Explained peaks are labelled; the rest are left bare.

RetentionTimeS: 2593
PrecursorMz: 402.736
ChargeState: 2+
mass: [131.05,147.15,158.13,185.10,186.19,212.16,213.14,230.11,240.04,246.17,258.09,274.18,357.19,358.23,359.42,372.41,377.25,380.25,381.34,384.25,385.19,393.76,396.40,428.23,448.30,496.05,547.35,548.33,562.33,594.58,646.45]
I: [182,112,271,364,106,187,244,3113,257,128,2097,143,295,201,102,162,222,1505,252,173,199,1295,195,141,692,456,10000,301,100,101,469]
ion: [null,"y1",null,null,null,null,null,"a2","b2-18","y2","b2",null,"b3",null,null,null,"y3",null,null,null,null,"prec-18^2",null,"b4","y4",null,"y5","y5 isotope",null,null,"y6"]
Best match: (cam)-TVVAMVK
Posterior probability: 0.80

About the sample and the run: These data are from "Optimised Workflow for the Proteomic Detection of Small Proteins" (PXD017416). The sample analysed here came from Bacillus subtilis subsp. subtilis str. 168. Sample details: strain: 168 trp+; material: cells; extract: Lys-C digest; method: LTQ Orbitrap Elite, CID. Spectra were acquired by CID fragmentation. Fragment masses are of low resolution, good to about 0.5 m/z.